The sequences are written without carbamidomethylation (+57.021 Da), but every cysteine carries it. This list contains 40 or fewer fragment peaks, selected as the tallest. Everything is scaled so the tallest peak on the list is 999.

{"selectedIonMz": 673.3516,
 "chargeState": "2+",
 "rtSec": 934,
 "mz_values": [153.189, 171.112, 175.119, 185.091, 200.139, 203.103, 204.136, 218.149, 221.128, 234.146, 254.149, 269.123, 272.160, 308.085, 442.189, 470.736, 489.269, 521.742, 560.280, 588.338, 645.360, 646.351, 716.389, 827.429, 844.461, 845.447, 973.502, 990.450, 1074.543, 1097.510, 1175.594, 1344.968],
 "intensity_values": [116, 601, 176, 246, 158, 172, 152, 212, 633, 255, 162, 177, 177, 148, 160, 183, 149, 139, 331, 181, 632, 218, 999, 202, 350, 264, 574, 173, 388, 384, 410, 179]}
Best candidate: VATTEQAGVEAAAK
How sure: 0.99
Mods: none
Elemental formula: C56H96N16O22
Termini: one end was not made by the enzyme
Order not fixed by the main ion series: V1-A2, E10-A12, A13-K14
Annotated peaks: 171.112 is b2, 185.091 is TT-H2O internal, 200.139 is y2-H2O, 203.103 is TT internal, 218.149 is y2, 254.149 is b3-H2O, 272.160 is b3, 489.269 is y5, 588.338 is y6, 645.360 is y7, 716.389 is y8, 827.429 is y9-NH3, 844.461 is y9, 973.502 is y10, 1074.543 is y11, 1175.594 is y12

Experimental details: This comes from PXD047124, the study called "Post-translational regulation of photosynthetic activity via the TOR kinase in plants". In terms of species, the sample is from Nicotiana benthamiana. Sample details: material: leaf; treatment: biotin labelling; time: 2 h; extract: streptavidin enrichment of biotinylated proteins. Proteolysis: trypsin. Measured on Q Exactive (HCD).